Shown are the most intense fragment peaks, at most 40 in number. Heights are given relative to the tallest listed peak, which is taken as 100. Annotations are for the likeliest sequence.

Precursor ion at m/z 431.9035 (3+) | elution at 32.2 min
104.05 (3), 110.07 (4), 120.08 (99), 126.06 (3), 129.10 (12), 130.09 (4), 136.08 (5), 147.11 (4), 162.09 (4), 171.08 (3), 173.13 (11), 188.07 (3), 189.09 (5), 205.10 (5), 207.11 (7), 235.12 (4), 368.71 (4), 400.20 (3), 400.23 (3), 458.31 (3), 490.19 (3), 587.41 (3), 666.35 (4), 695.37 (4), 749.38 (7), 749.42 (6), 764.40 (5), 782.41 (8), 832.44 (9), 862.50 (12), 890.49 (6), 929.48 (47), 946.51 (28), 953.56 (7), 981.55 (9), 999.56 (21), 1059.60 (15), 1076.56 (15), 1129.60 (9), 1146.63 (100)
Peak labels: imm. H = 110.07, imm. F = 120.08, a2 = 207.11, internal PH = 235.12, y3 = 400.20, y5-NH3 = 695.37, y6-NH3 = 832.44, y7-NH3 = 929.48, y7 = 946.51, y8 = 1059.60, y9-NH3 = 1129.60, y9 = 1146.63
Top candidate: FSLPHRRPHF
Conf.: 0.90
Mods: none | Formula: C61H88N20O12 | Precursor mass error: -0.3 ppm | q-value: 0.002 | Source protein: Clusterin (CLU, P10909) | Location: 209-218 | Protein's organism: Homo sapiens | Observed mass: 1292.689 Da | Order taken from the database: P4-R7, P8-F10

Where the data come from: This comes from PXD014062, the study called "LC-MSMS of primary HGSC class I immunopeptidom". Sample from Homo sapiens. Sample conditions: material: ovarian tumor tissue; clinical group: high-grade serous ovarian carcinoma; extract: MHC class I immunoprecipitated peptides (W6/32). These are peptides measured without any protease digest. These spectra were measured on Q Exactive HF.